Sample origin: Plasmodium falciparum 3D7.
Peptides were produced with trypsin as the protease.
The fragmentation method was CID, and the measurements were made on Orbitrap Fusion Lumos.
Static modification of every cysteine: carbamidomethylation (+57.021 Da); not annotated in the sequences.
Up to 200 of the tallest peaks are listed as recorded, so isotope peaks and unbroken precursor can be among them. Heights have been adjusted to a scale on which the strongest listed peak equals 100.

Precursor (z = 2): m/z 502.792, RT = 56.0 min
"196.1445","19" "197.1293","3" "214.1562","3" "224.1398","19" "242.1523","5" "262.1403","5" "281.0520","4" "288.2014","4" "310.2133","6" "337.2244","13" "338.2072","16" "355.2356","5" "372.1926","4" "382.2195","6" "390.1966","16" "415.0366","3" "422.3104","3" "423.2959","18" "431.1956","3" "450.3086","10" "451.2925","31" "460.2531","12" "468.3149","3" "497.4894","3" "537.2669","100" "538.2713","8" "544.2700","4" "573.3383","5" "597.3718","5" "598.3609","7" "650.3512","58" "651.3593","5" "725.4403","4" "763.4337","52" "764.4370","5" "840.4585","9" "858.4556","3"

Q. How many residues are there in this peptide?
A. 8 residues long.

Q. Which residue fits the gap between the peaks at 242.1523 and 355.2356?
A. The residue mass of leucine or isoleucine (L/I) is 113.0841, which matches the gap of 113.0833.

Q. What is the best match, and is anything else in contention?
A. QLIIFQDK, probability 99%

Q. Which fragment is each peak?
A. {"262.1403": "y_2", "390.1966": "y_3", "537.2669": "y_4", "650.3512": "y_5", "763.4337": "y_6", "382.2195": "y_6²⁺", "242.1523": "b_2", "355.2356": "b_3", "468.3149": "b_4", "858.4556": "b_7", "372.1926": "y_3-H2O", "224.1398": "b_2-H2O", "337.2244": "b_3-H2O", "338.2072": "b_3-NH3", "450.3086": "b_4-H2O", "451.2925": "b_4-NH3", "597.3718": "b_5-H2O", "598.3609": "b_5-NH3", "725.4403": "b_6-H2O", "840.4585": "b_7-H2O", "214.1562": "a_2", "538.2713": "y_4+i", "651.3593": "y_5+i", "764.4370": "y_6+i"}

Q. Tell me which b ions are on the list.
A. b2, b3, b4 and b7.

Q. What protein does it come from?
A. Merozoite surface protein MSA180 (PF3D7_1014100, Q8IJQ4), residues 679 to 686.